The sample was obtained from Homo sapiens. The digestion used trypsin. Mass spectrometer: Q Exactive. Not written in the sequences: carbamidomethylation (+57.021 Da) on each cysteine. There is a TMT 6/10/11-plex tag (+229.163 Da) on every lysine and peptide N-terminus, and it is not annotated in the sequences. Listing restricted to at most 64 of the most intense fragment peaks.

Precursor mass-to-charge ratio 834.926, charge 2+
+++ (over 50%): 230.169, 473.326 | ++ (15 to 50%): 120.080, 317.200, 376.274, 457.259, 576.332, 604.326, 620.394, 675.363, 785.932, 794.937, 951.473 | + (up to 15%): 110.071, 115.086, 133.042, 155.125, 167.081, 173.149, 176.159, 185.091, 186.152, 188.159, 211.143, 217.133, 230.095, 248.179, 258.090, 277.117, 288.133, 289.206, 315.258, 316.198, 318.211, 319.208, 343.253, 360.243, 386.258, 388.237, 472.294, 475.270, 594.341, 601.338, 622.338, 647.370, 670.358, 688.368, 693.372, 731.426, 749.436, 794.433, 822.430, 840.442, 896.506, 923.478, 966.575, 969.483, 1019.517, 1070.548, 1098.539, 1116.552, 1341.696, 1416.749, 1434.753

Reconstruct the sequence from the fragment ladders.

Taking the precursor at m/z 834.926 with its charge of 2+, we get a neutral mass of 1667.837 Da.

y series (read from the C-terminus; start 19.018, water plus a proton):
y1 376.274: +357.256 = K(+229.16)
y2 473.326: +97.052 = P
y3 620.394: +147.068 = F
y4 749.436: +129.042 = E
y5 896.506: +147.070 = F
Difference between MH+ and the last y ion: 772.34 = unidentified residues

b series, N-terminal end first, starting from the mass of a proton (1.007):
b1 317.200: +316.193 = S with the terminal +229.16
b2 388.237: +71.037 = A

Given the precursor mass, the b ion at 388.237 and the y ion at 896.506 break bonds that are 385.11 apart: unidentified residues

Combined: SA[385.11]FEFPK. These steps give only the mass of each gap.

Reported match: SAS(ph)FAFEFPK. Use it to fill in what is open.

S(ph)FA accounts for the 385.11 gap (calc. 385.104).
Whole peptide: calculated 1667.837 Da, measured 1667.837.

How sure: 99%
Peaks accounted for:
120.08 immonium F
230.17 whole tag
277.12 internal-FE
289.21 a_1
317.20 b_1
360.24 a_2
376.27 y_1
388.24 b_2
457.26 b_3-H3PO4
473.33 y_2
475.27 y_6-H2O 2+
604.33 b_4-H3PO4
620.39 y_3
675.36 b_5-H3PO4
731.43 y_4-H2O
749.44 y_4
785.93 precursor-H3PO4 2+
822.43 b_6-H3PO4
896.51 y_5
951.47 b_7-H3PO4
1098.54 b_8-H3PO4